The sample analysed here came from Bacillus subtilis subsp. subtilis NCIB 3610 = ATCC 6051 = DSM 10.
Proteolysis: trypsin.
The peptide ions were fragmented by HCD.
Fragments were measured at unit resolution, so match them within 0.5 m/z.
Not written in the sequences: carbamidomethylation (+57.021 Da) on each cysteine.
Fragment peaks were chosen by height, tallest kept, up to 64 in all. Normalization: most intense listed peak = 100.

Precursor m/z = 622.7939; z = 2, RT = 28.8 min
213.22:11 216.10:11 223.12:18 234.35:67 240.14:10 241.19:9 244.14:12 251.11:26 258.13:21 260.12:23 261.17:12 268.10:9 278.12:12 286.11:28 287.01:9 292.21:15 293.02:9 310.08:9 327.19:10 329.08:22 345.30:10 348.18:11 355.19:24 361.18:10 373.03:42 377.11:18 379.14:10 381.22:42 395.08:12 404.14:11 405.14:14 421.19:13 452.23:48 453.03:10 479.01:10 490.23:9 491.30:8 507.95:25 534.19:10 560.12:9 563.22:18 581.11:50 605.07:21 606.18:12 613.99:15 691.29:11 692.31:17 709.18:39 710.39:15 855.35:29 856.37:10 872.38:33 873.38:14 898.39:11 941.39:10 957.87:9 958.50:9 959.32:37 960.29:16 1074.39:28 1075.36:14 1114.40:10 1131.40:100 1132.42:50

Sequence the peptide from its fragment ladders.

The neutral mass is 1243.573 Da for the 2+ precursor at m/z 622.7939.

y ladder (C-terminus first), start = water + proton (19.018):
y2 234.35: +215.33 = a gap, perhaps K/Q + S, or N + T
y3 381.22: +146.87 = F
y4 452.23: +71.01 = A
y5 581.11: +128.88 = E
y6 709.18: +128.07 = K/Q
y7 872.38: +163.20 = Y
y8 959.32: +86.94 = S
y9 1074.39: +115.07 = D
y10 1131.40: +57.01 = G
Gap between the last y ion and the whole peptide (MH+): 113.18 = L/I

b ions, from the N-terminus, starting at a proton (1.007):
b ion 286.11: +285.10 = a gap, perhaps E + R, or V + W
b ion 373.03: +86.92 = S

What the steps support is LGDSY(K/Q)EAF[215.33]; they leave the rest open. Leu and Ile weigh the same, so both are written L.

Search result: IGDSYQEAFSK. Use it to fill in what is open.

- SK: calculated 215.127, observed 215.33
Whole peptide: calculated 1243.572 Da, measured 1243.573.

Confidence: 0.99
Assigned peaks: 216.10 (y_2-H2O), 234.35 (y_2), 258.13 (a_3), 268.10 (b_3-H2O), 286.11 (b_3), 355.19 (b_4-H2O or y_6(2+)), 373.03 (b_4), 381.22 (y_3), 452.23 (y_4), 563.22 (y_5-H2O), 581.11 (y_5), 613.99 (prec-H2O(2+)), 691.29 (y_6-H2O), 709.18 (y_6), 855.35 (y_7-NH3), 856.37 (y_7-NH3 13C), 872.38 (y_7), 873.38 (y_7 13C), 941.39 (y_8-H2O), 959.32 (y_8), 960.29 (y_8 13C), 1074.39 (y_9), 1075.36 (y_9 13C), 1114.40 (y_10-NH3), 1131.40 (y_10), 1132.42 (y_10 13C)